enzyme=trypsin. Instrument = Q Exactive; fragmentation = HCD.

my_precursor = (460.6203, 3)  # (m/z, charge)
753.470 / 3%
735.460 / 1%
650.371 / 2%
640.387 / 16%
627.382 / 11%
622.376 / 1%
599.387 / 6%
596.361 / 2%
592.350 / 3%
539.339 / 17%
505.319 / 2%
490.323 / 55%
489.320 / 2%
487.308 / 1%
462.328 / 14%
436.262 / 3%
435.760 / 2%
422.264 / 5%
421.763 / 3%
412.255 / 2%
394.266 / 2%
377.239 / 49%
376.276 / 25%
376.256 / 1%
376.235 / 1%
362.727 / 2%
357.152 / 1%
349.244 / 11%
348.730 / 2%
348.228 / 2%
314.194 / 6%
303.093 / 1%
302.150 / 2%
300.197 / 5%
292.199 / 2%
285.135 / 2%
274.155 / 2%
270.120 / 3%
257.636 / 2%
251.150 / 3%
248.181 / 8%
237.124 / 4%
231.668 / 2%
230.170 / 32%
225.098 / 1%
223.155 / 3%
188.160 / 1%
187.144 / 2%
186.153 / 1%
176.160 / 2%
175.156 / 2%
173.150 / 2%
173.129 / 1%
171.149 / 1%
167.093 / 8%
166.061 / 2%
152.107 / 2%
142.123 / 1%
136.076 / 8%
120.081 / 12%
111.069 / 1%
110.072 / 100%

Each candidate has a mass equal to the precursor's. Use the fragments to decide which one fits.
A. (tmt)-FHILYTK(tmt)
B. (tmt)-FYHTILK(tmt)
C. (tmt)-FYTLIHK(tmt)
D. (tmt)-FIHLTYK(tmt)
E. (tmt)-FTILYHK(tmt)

Which one? D, (tmt)-FIHLTYK(tmt). b and y ions matched: 6 for A, 2 for B, 2 for C, 8 for D and 2 for E.

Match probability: 0.99
Peak annotations: [(110.072, "Imm-H"), (490.323, "b2"), (377.239, "b1"), (230.170, "intact tag"), (376.276, "y1"), (539.339, "y2"), (640.387, "y3"), (462.328, "a2"), (120.081, "Imm-F"), (349.244, "a1"), (627.382, "b3"), (136.076, "Imm-Y"), (314.194, "b3 2+"), (599.387, "a3"), (251.150, "internal IH"), (753.470, "y4"), (223.155, "internal IH-CO"), (412.255, "b5-H2O 2+"), (622.376, "y3-H2O"), (735.460, "y4-H2O")]